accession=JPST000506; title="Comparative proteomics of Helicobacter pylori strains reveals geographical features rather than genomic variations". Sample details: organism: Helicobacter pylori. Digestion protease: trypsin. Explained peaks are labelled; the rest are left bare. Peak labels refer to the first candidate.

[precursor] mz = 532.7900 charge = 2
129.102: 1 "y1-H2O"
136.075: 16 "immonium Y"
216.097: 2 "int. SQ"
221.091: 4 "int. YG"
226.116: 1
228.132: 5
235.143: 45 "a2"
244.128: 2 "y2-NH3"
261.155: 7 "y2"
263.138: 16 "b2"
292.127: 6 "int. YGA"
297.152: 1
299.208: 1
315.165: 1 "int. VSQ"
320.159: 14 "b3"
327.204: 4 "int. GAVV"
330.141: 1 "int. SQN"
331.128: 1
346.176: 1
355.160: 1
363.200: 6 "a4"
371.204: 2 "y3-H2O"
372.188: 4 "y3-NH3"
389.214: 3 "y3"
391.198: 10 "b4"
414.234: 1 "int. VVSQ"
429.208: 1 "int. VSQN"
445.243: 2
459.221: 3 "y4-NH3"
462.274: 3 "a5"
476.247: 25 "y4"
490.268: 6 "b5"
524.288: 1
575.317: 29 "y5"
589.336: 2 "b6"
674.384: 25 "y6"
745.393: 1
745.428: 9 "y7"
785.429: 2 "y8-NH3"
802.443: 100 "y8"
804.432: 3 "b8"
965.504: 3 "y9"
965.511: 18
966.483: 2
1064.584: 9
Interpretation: VYGAVVSQNK - 99%
PTMs: none
Theoretical neutral mass: 1063.5662 Da
Matched intensity: 88%
Bond coverage: 8 of 9
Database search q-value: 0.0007
Observed mass: 1063.565 Da